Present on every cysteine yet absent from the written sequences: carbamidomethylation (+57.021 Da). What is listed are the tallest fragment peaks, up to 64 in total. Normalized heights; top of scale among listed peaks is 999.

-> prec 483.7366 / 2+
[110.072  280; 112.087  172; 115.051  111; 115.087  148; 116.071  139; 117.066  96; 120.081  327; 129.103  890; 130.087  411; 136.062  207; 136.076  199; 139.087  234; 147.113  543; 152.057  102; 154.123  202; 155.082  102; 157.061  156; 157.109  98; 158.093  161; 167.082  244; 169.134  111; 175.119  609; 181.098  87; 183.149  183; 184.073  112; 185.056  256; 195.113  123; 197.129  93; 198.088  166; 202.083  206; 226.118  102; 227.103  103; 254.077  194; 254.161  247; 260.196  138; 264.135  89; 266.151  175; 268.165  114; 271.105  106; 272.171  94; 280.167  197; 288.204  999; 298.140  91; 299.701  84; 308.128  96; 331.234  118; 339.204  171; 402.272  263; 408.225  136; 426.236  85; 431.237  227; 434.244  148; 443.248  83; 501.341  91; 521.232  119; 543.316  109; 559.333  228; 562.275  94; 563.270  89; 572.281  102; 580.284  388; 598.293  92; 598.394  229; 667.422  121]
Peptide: SNS[Phospho]PVAALK (firm)
PTMs: phosphorylation on S3 | Mass error: +0.3 ppm | Explained intensity: 31% | Cleavages seen: 7 of 8 | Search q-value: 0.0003 | Organism: Neurospora crassa | Precursor neutral mass: 965.459 Da | Residues whose order the peaks leave open: S1-N2
Annotation:
[110.072  280 "?"; 112.087  172 "?"; 115.051  111 "?"; 115.087  148 "?"; 116.071  139 "?"; 117.066  96 "?"; 120.081  327 "?"; 129.103  890 "y1-H2O"; 130.087  411 "y1-NH3"; 136.062  207 "?"; 136.076  199 "?"; 139.087  234 "?"; 147.113  543 "y1"; 152.057  102 "?"; 154.123  202 "?"; 155.082  102 "?"; 157.061  156 "?"; 157.109  98 "?"; 158.093  161 "?"; 167.082  244 "?"; 169.134  111 "?"; 175.119  609 "?"; 181.098  87 "?"; 183.149  183 "?"; 184.073  112 "b2-H2O"; 185.056  256 "b2-NH3"; 195.113  123 "?"; 197.129  93 "?"; 198.088  166 "?"; 202.083  206 "b2"; 226.118  102 "?"; 227.103  103 "?"; 254.077  194 "?"; 254.161  247 "?"; 260.196  138 "y2"; 264.135  89 "?"; 266.151  175 "?"; 268.165  114 "internal PVA"; 271.105  106 "b3-H3PO4"; 272.171  94 "?"; 280.167  197 "?"; 288.204  999 "?"; 298.140  91 "?"; 299.701  84 "y6++"; 308.128  96 "?"; 331.234  118 "y3"; 339.204  171 "internal PVAA"; 402.272  263 "y4"; 408.225  136 "?"; 426.236  85 "?"; 431.237  227 "?"; 434.244  148 "?"; 443.248  83 "?"; 501.341  91 "y5"; 521.232  119 "?"; 543.316  109 "?"; 559.333  228 "?"; 562.275  94 "?"; 563.270  89 "?"; 572.281  102 "?"; 580.284  388 "?"; 598.293  92 "?"; 598.394  229 "y6"; 667.422  121 "y7-H3PO4"]

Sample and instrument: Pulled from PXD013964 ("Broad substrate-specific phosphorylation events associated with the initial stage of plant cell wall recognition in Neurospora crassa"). Biological source: Neurospora crassa. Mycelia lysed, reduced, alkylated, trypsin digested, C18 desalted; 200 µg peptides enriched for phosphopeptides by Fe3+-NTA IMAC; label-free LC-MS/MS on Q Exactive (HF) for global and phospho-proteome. The sample: strain: FGSC 2489; genotype: wild type; medium: Vogel's salts, pre-grown on 2% sucrose; treatment: cellobiose; dose: 0.5%; time: 2 minute; extract: IMAC phosphopeptide enrichment. Proteolysis was carried out with trypsin.